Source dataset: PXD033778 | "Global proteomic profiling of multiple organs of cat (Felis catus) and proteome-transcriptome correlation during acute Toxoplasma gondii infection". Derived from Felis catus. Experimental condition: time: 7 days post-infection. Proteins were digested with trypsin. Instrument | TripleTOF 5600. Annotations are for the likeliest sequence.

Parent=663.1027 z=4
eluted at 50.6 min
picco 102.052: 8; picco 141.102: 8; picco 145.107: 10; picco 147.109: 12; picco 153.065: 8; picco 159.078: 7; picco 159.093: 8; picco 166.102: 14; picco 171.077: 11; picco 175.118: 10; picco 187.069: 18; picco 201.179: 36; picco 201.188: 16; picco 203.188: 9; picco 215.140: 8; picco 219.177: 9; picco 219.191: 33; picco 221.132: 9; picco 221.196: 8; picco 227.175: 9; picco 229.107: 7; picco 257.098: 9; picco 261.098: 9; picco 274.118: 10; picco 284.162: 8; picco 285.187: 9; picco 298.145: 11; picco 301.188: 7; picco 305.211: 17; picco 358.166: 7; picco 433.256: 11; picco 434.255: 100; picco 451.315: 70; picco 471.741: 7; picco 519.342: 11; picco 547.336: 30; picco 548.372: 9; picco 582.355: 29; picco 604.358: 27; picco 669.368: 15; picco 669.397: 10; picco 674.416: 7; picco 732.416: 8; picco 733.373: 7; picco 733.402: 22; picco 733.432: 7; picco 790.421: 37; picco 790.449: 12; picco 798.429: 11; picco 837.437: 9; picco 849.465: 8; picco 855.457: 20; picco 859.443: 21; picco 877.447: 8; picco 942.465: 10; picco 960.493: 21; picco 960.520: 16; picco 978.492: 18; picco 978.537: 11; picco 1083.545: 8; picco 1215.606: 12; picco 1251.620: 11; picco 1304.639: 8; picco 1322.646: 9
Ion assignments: 187.069 internal GE | 227.175 internal LI | 305.211 tag ion | 434.255 b1 | 451.315 y1 | 519.342 a2 | 547.336 b2 | 582.355 y2 | 604.358 b3 | 669.397 y3 | 733.402 b4 | 790.421 b5 | 798.429 y4 | 837.437 y5-H2O | 855.457 y5 | 859.443 b6-H2O | 877.447 b6 | 960.493 b7-H2O | 978.492 b7 | 1083.545 y7 | 1251.620 b10-H2O | 1322.646 b11-H2O
Best match: (itraq8)-ELGEGSTFGSALIEVGESMK(itraq8) (prob. 99%)
Theoretical neutral mass: 2648.3829 Da
Matched intensity: 53%
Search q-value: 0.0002
From protein: SH3 domain containing GRB2 like 3, endophilin A3 (SH3GL3, A0ABI7XXC1)
Location: 80-99
Measured neutral mass: 2648.382 Da
Order not shown by the fragments: F8-I13, E14-V15